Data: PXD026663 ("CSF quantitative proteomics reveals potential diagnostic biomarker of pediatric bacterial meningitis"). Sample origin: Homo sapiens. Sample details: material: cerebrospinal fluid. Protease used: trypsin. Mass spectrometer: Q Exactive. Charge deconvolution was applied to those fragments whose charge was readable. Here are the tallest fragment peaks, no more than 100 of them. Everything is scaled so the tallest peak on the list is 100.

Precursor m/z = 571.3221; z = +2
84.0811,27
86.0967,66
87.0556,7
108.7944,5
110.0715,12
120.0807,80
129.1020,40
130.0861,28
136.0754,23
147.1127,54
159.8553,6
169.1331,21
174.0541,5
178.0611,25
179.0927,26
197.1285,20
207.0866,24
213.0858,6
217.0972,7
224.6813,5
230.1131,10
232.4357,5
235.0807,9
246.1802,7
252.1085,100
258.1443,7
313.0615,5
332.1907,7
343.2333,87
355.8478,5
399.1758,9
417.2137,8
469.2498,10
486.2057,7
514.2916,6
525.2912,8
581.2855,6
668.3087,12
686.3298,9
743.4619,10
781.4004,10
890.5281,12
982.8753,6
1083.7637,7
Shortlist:
1. [Carbamidomethyl]-GHFSISIPVK (likely)
2. GH[Carbamidomethyl]FSISIPVK (long shot)
Too few site-determining ions to place the modification firmly.
Taxon: Homo sapiens
Fragment assignments (first sequence): {"y(1) +K": 147.11, "y(2) +V": 246.18, "y(3) +P": 343.23, "y(7)": 743.46, "y(8) +F": 890.53, "y(9)++ +H": 514.29, "b(2) +[Carbamidomethyl]-GH": 252.11, "b(3) +F": 399.18, "b(4) +S": 486.21, "b(6) +IS": 686.33, "y(1)-H2O": 129.10, "y(1)-NH3": 130.09, "b(5)-H2O": 581.29, "b(6)-H2O": 668.31, "b(7)-H2O": 781.40, "a(1)": 87.06, "int PV-CO": 169.13, "int PV": 197.13, "K-NH3 immonium": 84.08, "L/I immonium": 86.10, "H immonium": 110.07, "F immonium": 120.08}